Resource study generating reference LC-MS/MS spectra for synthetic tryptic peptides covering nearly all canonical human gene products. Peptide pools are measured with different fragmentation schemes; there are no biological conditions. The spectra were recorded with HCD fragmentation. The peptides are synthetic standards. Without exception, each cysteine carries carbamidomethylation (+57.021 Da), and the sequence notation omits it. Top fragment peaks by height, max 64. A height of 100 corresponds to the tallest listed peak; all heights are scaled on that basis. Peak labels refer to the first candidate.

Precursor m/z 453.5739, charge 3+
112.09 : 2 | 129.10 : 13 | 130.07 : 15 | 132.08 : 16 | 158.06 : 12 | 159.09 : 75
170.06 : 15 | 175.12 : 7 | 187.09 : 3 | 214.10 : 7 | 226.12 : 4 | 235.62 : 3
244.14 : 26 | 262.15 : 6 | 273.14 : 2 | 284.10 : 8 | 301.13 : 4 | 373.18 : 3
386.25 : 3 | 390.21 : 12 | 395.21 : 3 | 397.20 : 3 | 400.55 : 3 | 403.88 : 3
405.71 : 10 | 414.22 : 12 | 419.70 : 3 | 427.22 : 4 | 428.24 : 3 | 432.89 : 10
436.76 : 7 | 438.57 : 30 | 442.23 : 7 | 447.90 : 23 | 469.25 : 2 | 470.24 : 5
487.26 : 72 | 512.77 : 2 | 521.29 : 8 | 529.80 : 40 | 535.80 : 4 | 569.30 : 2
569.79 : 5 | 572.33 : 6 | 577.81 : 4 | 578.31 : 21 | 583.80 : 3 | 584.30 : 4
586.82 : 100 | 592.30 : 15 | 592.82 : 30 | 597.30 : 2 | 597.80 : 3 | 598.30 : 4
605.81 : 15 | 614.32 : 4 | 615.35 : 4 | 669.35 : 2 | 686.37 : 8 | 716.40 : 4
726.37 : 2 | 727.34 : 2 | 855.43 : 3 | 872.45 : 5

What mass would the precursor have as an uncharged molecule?
A neutral mass of 1357.700 Da follows from (m/z − 1.00728) × 3.

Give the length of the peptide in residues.
10 residues in total.

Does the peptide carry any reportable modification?
No reportable modification.

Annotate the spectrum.
175.12 y_1, 262.15 y_2, 390.21 y_3, 487.26 y_4, 244.14 y_4++, 716.40 y_6, 436.76 y_7++, 529.80 y_8++, 586.82 y_9++, 301.13 b_2, 872.45 b_6, 373.18 y_3-NH3, 469.25 y_4-H2O, 470.24 y_4-NH3, 235.62 y_4-NH3++, 428.24 y_7-NH3++, 521.29 y_8-NH3++, 577.81 y_9-H2O++, 578.31 y_9-NH3++, 284.10 b_2-NH3, 855.43 b_6-NH3, 583.80 b_9-H2O++, 273.14 a_2, 447.90 p-NH3+++, 226.12 internal PQ, 386.25 internal RTK, 572.33 internal WRTK, 112.09 immonium R-NH3, 159.09 immonium W, 584.30 b_9-H2O++ isotope

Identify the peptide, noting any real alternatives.
WNWRTKPQSR 99%

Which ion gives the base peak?
The peak at m/z 586.82 is y_9++: the last 9 residues (NWRTKPQSR), charge 2+.

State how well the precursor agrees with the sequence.
The computed m/z is 453.5741; the error is therefore -0.4 ppm.

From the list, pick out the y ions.
y1, y2, y3, y4, y6, y7, y8 and y9.